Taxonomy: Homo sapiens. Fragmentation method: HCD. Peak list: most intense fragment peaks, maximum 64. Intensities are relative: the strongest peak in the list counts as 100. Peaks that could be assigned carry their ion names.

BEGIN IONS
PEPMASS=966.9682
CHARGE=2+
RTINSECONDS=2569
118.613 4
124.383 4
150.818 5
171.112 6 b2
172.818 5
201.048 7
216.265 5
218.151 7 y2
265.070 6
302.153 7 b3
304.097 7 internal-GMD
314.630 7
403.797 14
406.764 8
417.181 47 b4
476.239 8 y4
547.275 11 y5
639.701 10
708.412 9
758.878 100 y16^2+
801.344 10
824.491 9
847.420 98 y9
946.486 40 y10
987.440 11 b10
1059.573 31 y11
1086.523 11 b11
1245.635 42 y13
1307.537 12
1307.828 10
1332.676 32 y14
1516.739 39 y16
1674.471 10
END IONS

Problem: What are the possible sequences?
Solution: IGMDPSSGQ[+0.9840]LVSGGVAEEAK
Estimated confidence: 99%

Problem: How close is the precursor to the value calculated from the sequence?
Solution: By calculation the m/z is 966.9646, which means an error of +3.7 ppm.